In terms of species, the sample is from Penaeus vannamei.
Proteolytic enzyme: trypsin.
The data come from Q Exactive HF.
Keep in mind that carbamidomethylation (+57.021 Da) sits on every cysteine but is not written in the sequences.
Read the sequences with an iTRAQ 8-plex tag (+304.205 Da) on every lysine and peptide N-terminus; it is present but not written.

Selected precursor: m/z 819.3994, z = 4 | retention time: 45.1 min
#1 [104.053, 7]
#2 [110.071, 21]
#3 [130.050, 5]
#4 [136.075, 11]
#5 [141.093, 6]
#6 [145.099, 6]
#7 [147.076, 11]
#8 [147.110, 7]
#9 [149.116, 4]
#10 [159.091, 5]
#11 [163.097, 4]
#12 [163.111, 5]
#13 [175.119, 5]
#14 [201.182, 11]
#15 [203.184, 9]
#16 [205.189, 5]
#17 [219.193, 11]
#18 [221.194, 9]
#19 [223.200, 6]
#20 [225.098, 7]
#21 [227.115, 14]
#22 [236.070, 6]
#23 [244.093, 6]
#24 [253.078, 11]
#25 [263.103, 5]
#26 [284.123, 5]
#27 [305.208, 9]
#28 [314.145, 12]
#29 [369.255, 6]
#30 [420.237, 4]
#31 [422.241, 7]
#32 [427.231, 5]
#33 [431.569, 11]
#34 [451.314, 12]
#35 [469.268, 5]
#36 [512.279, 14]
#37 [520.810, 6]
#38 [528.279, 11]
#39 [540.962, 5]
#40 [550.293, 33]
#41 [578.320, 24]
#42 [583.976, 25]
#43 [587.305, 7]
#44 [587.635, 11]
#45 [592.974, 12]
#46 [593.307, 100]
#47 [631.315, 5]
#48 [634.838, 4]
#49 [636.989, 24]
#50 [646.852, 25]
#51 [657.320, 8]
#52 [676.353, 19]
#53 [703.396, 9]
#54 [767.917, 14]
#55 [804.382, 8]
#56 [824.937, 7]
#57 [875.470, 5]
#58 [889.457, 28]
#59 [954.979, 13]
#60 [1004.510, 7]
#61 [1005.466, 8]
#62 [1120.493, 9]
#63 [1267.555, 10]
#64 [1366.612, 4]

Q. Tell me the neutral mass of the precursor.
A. By the relation M = (m/z − 1.00728) × 4, M is 3273.568 Da.

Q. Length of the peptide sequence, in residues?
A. Residues: 23.

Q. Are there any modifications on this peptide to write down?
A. Nope.

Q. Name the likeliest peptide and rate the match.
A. KSTDDHLENEMVFDSNFETLSHA (near certain)

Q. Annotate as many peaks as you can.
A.
104.053 imm(M)
110.071 imm(H)
225.098 int(SH)
227.115 y2
244.093 int(EN)
263.103 int(FD)
314.145 y3
369.255 b1++
427.231 y4
431.569 b6+++
469.268 b7+++
512.279 b8+++
520.810 b4++
528.279 y5
550.293 b9+++
578.320 b5++
593.307 b10+++
636.989 b11+++
646.852 b6++
657.320 y6
703.396 b7++
767.917 b8++
804.382 y7
824.937 b9++
889.457 b10++
954.979 b11++
1004.510 b12++
1005.466 y9
1120.493 y10
1267.555 y11
1366.612 y12

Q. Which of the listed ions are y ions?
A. y2, y3, y4, y5, y6, y7, y9, y10, y11 and y12.

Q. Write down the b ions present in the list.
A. b1, b4, b5, b6, b7, b8, b9, b10, b11 and b12.